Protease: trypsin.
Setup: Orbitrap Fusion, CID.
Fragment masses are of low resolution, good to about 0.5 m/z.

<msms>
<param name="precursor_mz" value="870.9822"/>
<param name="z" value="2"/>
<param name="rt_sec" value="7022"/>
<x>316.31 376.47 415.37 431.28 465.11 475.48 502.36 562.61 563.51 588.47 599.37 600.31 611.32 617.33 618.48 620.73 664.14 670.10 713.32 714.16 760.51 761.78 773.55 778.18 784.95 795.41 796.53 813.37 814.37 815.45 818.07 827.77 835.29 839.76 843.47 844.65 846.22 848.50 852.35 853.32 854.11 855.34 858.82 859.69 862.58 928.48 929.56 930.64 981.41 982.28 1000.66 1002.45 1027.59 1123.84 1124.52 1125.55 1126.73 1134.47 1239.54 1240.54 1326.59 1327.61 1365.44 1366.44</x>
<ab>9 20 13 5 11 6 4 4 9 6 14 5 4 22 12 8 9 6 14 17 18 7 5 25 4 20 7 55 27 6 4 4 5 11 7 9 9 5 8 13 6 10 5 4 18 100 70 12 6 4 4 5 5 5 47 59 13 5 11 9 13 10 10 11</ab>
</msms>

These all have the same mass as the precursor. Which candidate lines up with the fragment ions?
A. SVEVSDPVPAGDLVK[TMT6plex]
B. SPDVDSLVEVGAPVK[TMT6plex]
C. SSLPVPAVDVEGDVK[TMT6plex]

The peptide is SVEVSDPVPAGDLVK[TMT6plex] (A). Matched b and y ions: 24 for A, 9 for B and 4 for C.

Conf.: 0.99
Identified fragments: 376.47 y_1, 475.48 y_2, 588.47 y_3, 760.51 y_5, 928.48 y_7, 465.11 y_7 2+, 1027.59 y_8, 1124.52 y_9, 1239.54 y_10, 1326.59 y_11, 664.14 y_11 2+, 713.32 y_12 2+, 778.18 y_13 2+, 316.31 b_3, 415.37 b_4, 502.36 b_5, 617.33 b_6, 714.16 b_7, 813.37 b_8, 981.41 b_10, 1365.44 b_14, 599.37 b_6-H2O, 795.41 b_8-H2O, 600.31 b_6-H2O M+1, 796.53 b_8-H2O M+1, 814.37 b_8 M+1, 929.56 y_7 M+1, 982.28 b_10 M+1, 1240.54 y_10 M+1, 1327.61 y_11 M+1